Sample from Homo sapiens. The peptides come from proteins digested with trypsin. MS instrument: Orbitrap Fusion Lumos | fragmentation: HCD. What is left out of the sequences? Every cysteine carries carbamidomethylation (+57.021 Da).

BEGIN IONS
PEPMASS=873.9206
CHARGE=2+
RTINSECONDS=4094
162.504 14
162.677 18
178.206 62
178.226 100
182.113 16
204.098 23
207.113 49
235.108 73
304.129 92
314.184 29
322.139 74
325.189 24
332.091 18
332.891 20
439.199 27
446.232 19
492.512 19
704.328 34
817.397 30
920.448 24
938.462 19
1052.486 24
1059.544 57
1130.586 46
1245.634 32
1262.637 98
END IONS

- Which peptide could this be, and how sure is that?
  AYSYPLNSYELK[+114.0429]AN
Confidence: 99%

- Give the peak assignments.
  204.098 [y2], 207.113 [a2], 235.108 [b2], 304.129 [b3-H2O], 314.184 [int K[+114.0429]A], 322.139 [b3], 325.189 [int PLN], 446.232 [y3], 704.328 [int PLNSYE], 920.448 [y7-H2O], 938.462 [y7], 1052.486 [y8], 1262.637 [y10]

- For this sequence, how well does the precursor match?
  The theoretical m/z is 873.9203, which gives an error of +0.3 ppm.

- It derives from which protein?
  Transmembrane protein 39A (TMEM39A, Q9NV64), residues 475 to 488.